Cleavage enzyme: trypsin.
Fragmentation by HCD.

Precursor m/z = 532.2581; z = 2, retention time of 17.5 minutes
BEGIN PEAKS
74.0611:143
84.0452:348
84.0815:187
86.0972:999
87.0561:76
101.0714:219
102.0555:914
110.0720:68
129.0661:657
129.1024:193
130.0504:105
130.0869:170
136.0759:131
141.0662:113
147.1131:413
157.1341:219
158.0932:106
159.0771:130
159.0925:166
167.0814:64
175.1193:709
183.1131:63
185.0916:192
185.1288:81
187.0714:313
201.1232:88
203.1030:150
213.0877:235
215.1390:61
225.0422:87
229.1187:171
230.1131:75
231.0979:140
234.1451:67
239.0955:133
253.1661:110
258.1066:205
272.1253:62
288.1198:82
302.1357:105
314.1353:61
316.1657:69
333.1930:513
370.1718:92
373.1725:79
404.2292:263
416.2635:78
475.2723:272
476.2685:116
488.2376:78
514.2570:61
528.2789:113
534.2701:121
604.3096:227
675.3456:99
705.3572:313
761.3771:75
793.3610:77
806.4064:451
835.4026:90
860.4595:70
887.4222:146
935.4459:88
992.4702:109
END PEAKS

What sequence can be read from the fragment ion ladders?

For the precursor at m/z 532.2581 in charge state 2+, the neutral mass is 1062.502 Da.

y ladder as read from the C-terminus, with water plus a proton (19.018) as the base:
y1 147.1131: +128.0953 = K
y2 333.1930: +186.0799 = W
y3 404.2292: +71.0362 = A
y4 475.2723: +71.0431 = A
y5 604.3096: +129.0373 = E
y6 705.3572: +101.0476 = T
y7 806.4064: +101.0492 = T
y8 935.4459: +129.0395 = E
y9 992.4702: +57.0243 = G
MH+ exceeds the last y ion by 71.04, corresponding to A

The b series goes from the N-terminus, and its starting value is a proton (1.007):
b 129.0661: +128.0588 = possibly Q, or A + G (order not shown)
b 258.1066: +129.0405 = E

The match is the peptide AGETTEAAWK. Its calculated mass is 1062.498 Da.

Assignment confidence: very high
Fragment assignments: 74.06 -> Imm-T, 84.05 -> Imm-E-H2O, 84.08 -> Imm-K-NH3, 101.07 -> a2, 102.06 -> Imm-E, 129.07 -> b2, 129.10 -> y1-H2O, 130.09 -> y1-NH3, 147.11 -> y1, 159.09 -> Imm-W, 230.11 -> a3, 258.11 -> b3, 272.13 -> internal EAA, 288.12 -> internal GET, 302.14 -> internal TEA, 316.17 -> y2-NH3, 333.19 -> y2, 373.17 -> internal TEAA, 404.23 -> y3, 475.27 -> y4, 604.31 -> y5, 705.36 -> y6, 806.41 -> y7, 935.45 -> y8, 992.47 -> y9